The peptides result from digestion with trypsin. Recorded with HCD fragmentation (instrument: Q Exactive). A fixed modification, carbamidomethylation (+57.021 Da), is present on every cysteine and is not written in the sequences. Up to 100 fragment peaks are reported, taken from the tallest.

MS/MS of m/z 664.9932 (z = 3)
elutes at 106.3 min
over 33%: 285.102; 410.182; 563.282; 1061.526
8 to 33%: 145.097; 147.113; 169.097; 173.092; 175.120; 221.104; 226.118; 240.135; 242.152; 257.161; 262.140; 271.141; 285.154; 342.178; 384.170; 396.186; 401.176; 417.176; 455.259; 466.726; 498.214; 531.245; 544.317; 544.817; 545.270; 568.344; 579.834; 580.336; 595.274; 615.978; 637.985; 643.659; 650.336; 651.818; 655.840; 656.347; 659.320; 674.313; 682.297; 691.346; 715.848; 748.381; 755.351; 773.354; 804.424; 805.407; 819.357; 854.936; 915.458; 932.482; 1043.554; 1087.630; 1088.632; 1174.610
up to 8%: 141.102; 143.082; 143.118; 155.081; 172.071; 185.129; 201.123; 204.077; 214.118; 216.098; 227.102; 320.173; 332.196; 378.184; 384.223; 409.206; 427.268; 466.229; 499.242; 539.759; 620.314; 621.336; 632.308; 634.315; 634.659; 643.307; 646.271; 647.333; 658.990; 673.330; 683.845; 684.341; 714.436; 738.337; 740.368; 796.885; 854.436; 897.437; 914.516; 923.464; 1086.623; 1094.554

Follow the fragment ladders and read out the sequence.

Neutral precursor mass: 1991.958 Da, from m/z 664.9932 at charge 3+.

y ions: C-terminus first, starting mass water plus a proton (19.018):
y1 147.113: +128.095 = K
y2 262.140: +115.027 = D
y3 409.206: +147.066 = F
y4 466.229: +57.023 = G
y5 563.282: +97.053 = P
y6 691.346: +128.064 = Q
y7 804.424: +113.078 = L/I
y8 932.482: +128.058 = Q
y9 1061.526: +129.044 = E
y10 1174.610: +113.084 = L/I
From: last y ion; to: whole peptide (MH+); difference: 818.36 = an unresolved gap

With a proton (1.007) as the starting point, the b ladder from the N-terminus reads:
b2 285.102: +284.095 = a gap, perhaps H + M(+15.99)
b3 384.170: +99.068 = V
b4 498.214: +114.044 = N
b6 682.297: +184.083 = a gap, perhaps P + S
b7 819.357: +137.060 = H

From these steps alone: <gap 284.095>VN<gap 184.083>HLEQLQPGFDK. Mass does not tell L from I, so L stands for either.

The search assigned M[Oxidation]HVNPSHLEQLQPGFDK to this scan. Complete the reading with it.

The gap of 284.095 is M[Oxidation]H, calculated 284.094.
The gap of 184.083 is PS, calculated 184.085.
Calculated mass 1991.952 Da; observed 1991.958 Da.

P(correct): 0.99
What each peak is:
| m/z | ion |
|---|---|
| 563.28 | y5 |
| 285.10 | b2 |
| 410.18 | b7²⁺ |
| 1061.53 | y9 |
| 221.10 | b2-CH4SO |
| 854.94 | y15²⁺ |
| 643.66 | p-CH4SO³⁺ |
| 805.41 | y14²⁺ |
| 748.38 | y13²⁺ |
| 531.25 | b9²⁺ |
| 384.17 | b3 |
| 417.18 | internal PGFD |
| 651.82 | b11²⁺ |
| 932.48 | y8 |
| 1174.61 | y10 |
| 147.11 | y1 |
| 262.14 | y2 |
| 659.32 | p-NH3³⁺ |
| 715.85 | b12²⁺ |
| 682.30 | b6 |
| 804.42 | y7 |
| 466.73 | b8²⁺ |
| 674.31 | y6-NH3 |
| 498.21 | b4 |
| 691.35 | y6 |
| 401.18 | b7-H2O²⁺ |
| 819.36 | b7 |
| 915.46 | y8-NH3 |
| 242.15 | internal QL |
| 615.98 | y16³⁺ |
| 226.12 | internal QP |
| 545.27 | y5-H2O |
| 658.99 | p-H2O³⁺ |
| 647.33 | y11-H2O²⁺ |
| 320.17 | b3-CH4SO |
| 643.31 | b11-NH3²⁺ |
| 409.21 | y3 |
| 673.33 | y6-H2O |
| 923.46 | y16²⁺ |
| 796.89 | y14-NH3²⁺ |
| 466.23 | y4 |
| 155.08 | internal PG |
| 214.12 | internal VN |